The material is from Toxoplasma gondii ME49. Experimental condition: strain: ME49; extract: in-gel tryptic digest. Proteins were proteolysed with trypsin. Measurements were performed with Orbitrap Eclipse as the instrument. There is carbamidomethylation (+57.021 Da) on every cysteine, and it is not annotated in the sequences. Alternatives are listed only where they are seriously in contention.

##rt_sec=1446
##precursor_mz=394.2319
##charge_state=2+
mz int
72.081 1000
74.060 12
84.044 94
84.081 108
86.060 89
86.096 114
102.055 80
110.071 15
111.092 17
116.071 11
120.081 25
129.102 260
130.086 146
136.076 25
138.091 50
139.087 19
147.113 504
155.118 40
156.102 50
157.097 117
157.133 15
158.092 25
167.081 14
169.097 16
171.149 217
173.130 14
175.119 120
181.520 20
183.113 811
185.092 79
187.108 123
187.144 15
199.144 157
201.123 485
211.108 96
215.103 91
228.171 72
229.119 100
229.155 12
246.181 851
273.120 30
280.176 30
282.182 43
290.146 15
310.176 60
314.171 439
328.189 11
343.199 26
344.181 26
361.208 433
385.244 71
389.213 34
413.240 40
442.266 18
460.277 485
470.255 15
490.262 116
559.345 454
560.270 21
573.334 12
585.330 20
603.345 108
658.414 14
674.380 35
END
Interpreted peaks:
imm V: 72.081
imm E-H2O: 84.044
imm K-NH3: 84.081
a1: 102.055
y1-H2O: 129.102
y1-NH3: 130.086
y1: 147.113
internal-VV-CO: 171.149
internal-VD-CO: 187.108
internal-VV: 199.144
a2: 201.123
b2-H2O: 211.108
internal-VD: 215.103
y2-H2O: 228.171
b2: 229.119
y2-NH3: 229.155
y2: 246.181
y5++: 280.176
b3-H2O: 310.176
internal-VVD: 314.171
b3: 328.189
y3-H2O: 343.199
y3-NH3: 344.181
y3: 361.208
internal-VVVD: 413.240
y4-H2O: 442.266
y4: 460.277
y5: 559.345
y6: 658.414
Peptide candidates:
- EVVVDVK (0.99)
Elemental formula: C35H62N8O12
Precursor mass error: +0.7 ppm
Bond coverage: 6 of 6
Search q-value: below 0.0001
Protein: Alveolin domain containing intermediate filament IMC10 (ALV12, A0A125YHT9)
Residues: 155-161
Residues the ladder does not order: none